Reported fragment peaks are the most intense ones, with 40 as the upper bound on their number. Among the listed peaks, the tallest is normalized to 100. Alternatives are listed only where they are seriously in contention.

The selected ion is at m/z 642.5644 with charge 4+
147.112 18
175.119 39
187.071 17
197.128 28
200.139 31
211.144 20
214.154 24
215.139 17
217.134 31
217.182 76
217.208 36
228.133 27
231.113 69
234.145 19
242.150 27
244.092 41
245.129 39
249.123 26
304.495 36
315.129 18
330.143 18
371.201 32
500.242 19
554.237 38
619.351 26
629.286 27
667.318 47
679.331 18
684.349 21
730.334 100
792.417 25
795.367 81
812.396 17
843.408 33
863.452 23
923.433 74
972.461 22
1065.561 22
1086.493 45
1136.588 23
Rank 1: EFASHLQQLQDALNELTEEHSK
Posterior probability: 0.90
Modified residues: none; Calculated mass: 2566.2300 Da; Error: -0.6 ppm; Share of listed intensity explained: 61%; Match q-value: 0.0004; Protein's organism: Homo sapiens; Measured neutral mass: 2566.228 Da; Residues the ladder does not order: E1-L13
Peak assignments: 730.334 [y6]; 795.367 [b7-H2O]; 923.433 [b8-H2O]; 667.318 [b6-H2O]; 1086.493 [y9]; 244.092 [QD internal]; 554.237 [b5-H2O]; 843.408 [y7]; 371.201 [y3]; 200.139 [LN-CO internal]; 197.128 [LT-H2O internal]; 242.150 [LQ internal]; 629.286 [y5]; 228.133 [LN internal]; 249.123 [a2]; 214.154 [LQ-CO internal]; 972.461 [y8]; 234.145 [y2]; 500.242 [y4]; 315.129 [QDA internal]; 147.112 [y1]; 330.143 [b3-H2O]; 187.071 [DA internal]; 215.139 [LT internal]

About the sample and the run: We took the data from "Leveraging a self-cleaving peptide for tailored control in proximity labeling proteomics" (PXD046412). Organism: Homo sapiens. Recorded for this sample: material: cells; extract: streptavidin pull-down of biotinylated proteins. Peptides were produced with trypsin as the protease. Tandem mass spectra were obtained on Q Exactive HF. Fragments with a clear isotope pattern were recalculated as singly charged ions.